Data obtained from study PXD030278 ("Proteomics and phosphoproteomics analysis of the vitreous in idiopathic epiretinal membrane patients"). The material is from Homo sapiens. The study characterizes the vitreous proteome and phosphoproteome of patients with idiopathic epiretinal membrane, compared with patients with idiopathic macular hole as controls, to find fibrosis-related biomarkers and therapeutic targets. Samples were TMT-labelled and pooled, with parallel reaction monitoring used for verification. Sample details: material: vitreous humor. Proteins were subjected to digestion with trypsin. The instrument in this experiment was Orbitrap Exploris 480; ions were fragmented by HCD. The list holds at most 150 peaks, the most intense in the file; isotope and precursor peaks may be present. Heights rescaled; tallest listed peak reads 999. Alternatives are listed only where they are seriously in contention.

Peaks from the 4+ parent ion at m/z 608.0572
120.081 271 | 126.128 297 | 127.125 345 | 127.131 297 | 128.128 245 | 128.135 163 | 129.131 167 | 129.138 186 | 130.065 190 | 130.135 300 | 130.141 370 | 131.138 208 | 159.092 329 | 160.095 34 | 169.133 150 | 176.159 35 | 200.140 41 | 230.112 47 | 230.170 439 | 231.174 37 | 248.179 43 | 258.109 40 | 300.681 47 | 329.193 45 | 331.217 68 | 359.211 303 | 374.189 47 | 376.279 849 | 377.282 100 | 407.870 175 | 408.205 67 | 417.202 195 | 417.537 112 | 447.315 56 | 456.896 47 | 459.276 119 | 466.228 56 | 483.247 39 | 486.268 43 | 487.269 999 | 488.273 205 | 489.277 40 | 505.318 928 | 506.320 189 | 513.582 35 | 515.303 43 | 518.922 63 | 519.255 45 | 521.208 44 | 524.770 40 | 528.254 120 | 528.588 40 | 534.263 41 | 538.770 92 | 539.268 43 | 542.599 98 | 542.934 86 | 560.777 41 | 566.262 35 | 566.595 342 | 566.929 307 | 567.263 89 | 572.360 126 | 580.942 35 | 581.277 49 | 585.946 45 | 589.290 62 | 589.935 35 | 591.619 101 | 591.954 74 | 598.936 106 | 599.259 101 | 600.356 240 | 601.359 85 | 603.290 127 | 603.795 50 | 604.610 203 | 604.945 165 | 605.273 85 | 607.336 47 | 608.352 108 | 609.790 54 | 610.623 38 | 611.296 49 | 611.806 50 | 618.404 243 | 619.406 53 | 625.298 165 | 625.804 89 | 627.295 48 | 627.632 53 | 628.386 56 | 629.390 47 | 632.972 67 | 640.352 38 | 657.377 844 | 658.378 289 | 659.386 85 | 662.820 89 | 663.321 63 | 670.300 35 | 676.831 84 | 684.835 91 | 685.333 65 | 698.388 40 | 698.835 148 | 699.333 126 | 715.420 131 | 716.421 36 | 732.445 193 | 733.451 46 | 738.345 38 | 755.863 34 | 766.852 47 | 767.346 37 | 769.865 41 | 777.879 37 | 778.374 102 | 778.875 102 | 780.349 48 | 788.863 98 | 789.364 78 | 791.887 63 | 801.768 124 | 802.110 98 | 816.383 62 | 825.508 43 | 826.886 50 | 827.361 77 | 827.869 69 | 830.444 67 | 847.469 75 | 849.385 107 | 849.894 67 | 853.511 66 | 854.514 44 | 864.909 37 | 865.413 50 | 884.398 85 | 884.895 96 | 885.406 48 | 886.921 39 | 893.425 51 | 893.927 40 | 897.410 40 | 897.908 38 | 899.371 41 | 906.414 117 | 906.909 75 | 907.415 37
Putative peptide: (+229.16)-EQLGPVTQEFWDNLEK(+229.16), carrying a calcium ion in place of two protons (+37.947 Da) at an undetermined site [0.90]
Neutral mass: 2428.200 Da
Fragment matches:
m/z 487.269: b2
m/z 505.318: y2
m/z 376.279: y1
m/z 657.377: b4
m/z 230.170: intact tag
m/z 130.141: reporter
m/z 127.125: reporter
m/z 159.092: immonium W
m/z 359.211: b1
m/z 130.135: reporter
m/z 127.131: reporter
m/z 126.128: reporter
m/z 658.378: b4 isotope
m/z 120.081: immonium F
m/z 128.128: reporter
m/z 618.404: y3
m/z 600.356: b3
m/z 131.138: reporter
m/z 488.273: b2 isotope
m/z 732.445: y4
m/z 506.320: y2 isotope
m/z 129.138: reporter
m/z 129.131: reporter
m/z 128.135: reporter
m/z 715.420: y4-NH3
m/z 572.360: a3
m/z 459.276: a2
m/z 906.414: y13-H2O^2+
m/z 377.282: y1 isotope
m/z 788.863: y10^2+
m/z 601.359: b3 isotope
m/z 659.386: b4 2nd isotope
m/z 789.364: y10^2+ isotope
m/z 906.909: y13-H2O^2+ isotope
m/z 847.469: y5
m/z 331.217: a1
m/z 830.444: y5-NH3
m/z 853.511: b6
m/z 619.406: y3 isotope
m/z 780.349: y10-NH3^2+
m/z 230.112: int(TQ)
m/z 733.451: y4 isotope
m/z 854.514: b6 isotope
m/z 825.508: a6
m/z 489.277: b2 2nd isotope
m/z 886.921: y12^2+
m/z 738.345: y9^2+
m/z 640.352: b4-NH3
m/z 907.415: y13-H2O^2+ 2nd isotope
m/z 231.174: intact tag isotope
m/z 716.421: y4-NH3 isotope
m/z 160.095: immonium W isotope